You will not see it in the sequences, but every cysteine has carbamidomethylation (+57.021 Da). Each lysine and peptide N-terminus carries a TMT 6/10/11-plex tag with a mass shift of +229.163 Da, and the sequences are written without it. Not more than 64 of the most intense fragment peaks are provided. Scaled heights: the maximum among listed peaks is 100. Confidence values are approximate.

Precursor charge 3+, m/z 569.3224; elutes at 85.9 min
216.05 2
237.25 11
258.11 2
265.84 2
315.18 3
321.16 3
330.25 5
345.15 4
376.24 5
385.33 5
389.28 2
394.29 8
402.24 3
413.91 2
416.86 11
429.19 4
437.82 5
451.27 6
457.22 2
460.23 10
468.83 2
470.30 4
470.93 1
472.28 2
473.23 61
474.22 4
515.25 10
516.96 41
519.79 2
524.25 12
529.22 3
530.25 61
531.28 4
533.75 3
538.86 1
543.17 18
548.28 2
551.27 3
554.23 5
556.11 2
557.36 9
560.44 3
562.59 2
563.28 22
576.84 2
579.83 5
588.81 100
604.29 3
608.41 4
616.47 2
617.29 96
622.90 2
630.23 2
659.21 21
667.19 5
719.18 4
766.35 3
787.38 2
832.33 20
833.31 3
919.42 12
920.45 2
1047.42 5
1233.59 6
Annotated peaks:
y1 +K	376.24
y2 +P	473.23
y2²⁺	237.25
y3 +G	530.25
y4 +E	659.21
y5 +Q	787.38
y5²⁺	394.29
y6²⁺ +S	437.82
b2 +QV	457.22
b3 +F	604.29
b4 +D	719.18
b5 +L	832.33
b5²⁺	416.86
b6 +S	919.42
b6²⁺	460.23
b7 +Q	1047.42
b7²⁺	524.25
b8²⁺ +E	588.81
b9 +G	1233.59
b9²⁺	617.29
b6-H2O²⁺	451.27
b7-H2O²⁺	515.25
b8-H2O²⁺	579.83
b9-H2O²⁺	608.41
y8-NH3²⁺ or y8-H2O²⁺	543.17
parent-H2O³⁺	563.28
y2 isotope	474.22
y3 isotope	531.28
b5 isotope	833.31
b6 isotope	920.45
Assignment: QVFDLSQEGPK, probability 99%
Mods: only the fixed ones | Formula: C71[13C]8H126N16[15N]2O23 | Precursor error: +0.1 ppm | Share of listed intensity explained: 79% | Bond coverage: 9 of 10 | Measured neutral mass: 1704.945 Da

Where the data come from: The sample originates from Mus musculus. Digestion enzyme: trypsin. Spectra were acquired by CID fragmentation. Expect fragment mass errors of up to 0.5 m/z.